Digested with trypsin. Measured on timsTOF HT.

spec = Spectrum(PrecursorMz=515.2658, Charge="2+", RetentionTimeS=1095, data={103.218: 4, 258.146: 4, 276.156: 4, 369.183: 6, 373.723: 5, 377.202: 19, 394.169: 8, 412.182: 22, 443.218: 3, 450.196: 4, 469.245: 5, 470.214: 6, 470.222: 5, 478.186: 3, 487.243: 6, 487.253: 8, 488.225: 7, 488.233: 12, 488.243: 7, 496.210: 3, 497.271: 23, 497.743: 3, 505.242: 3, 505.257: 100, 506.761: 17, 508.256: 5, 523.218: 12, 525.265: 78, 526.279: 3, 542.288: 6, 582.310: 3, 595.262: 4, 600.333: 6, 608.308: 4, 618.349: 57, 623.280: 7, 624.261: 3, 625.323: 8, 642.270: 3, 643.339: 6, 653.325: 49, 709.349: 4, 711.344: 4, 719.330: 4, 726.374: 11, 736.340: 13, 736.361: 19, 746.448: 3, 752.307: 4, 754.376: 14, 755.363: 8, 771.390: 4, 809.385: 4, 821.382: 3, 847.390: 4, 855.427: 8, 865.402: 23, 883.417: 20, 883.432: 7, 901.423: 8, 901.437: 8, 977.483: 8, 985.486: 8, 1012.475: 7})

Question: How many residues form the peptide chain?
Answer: A total of 9 residues.

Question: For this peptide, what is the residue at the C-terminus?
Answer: It is lysine (K).

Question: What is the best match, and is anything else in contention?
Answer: [Gln->pyro-Glu]-QGDKIQTEK
Reliability: confident

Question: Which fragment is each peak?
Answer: y4 = 505.26 | b5 = 525.27 | y5 = 618.35 | b6 = 653.33 | a5 = 497.27 | b8-H2O = 865.40 | b4 = 412.18 | b8 = 883.42 | b7-H2O = 736.36 | y3 = 377.20 | b7 = 754.38 | y4-NH3 = 488.23 | a7 = 726.37 | y4-H2O = 487.25 | b4-H2O = 394.17 | y5-H2O = 600.33 | y6 2+ = 373.72 | y2 = 276.16 | y2-H2O = 258.15 | y6 = 746.45

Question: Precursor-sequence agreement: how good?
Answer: m/z (calc) = 515.2642; error = +3.1 ppm.